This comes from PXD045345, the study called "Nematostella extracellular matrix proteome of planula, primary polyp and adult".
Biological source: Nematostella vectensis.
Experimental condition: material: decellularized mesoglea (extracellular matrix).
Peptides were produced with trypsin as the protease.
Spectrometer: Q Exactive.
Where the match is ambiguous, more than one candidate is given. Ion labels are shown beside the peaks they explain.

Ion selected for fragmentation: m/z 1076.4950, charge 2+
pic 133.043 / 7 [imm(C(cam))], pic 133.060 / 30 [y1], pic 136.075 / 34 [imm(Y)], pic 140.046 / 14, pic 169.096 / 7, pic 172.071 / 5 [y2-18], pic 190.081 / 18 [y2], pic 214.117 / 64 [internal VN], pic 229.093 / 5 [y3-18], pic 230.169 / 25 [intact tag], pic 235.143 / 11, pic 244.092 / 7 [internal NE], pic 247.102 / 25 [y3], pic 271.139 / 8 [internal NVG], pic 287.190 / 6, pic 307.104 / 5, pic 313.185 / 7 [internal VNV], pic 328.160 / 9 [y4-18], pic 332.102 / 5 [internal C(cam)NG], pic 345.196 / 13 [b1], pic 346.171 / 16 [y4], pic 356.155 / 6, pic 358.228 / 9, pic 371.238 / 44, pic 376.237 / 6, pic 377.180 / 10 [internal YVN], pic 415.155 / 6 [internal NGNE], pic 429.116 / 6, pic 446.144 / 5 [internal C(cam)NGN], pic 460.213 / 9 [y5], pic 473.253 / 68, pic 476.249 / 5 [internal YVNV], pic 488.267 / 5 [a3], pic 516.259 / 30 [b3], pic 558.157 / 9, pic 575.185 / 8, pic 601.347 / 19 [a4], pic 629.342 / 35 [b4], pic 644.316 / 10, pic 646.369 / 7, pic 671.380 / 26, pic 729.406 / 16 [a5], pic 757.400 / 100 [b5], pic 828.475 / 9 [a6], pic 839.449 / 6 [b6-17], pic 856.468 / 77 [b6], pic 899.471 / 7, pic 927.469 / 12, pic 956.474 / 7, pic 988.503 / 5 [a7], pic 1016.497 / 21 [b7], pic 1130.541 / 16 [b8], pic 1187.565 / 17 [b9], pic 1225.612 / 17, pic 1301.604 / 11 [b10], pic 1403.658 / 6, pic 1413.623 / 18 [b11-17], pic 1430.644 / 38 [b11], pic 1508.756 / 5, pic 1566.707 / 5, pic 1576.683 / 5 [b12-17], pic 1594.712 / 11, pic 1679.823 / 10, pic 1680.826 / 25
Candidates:
1. (tmt)-DGNLQVC(cam)NGNEYVNVGGN | almost certain, 99%
Modified residues: a TMT 6/10/11-plex tag on the N-terminus and carbamidomethylation on C7
Elemental formula: C85[13C]4H139N26[15N]O33S
Calculated monoisotopic mass: 2150.9854 Da
Precursor mass error: -4.6 ppm
Intensity explained: 68%
Bonds covered: 15 of 17
Precursor neutral mass: 2150.975 Da
Residues the ladder does not order: G2-N3, Y12-V13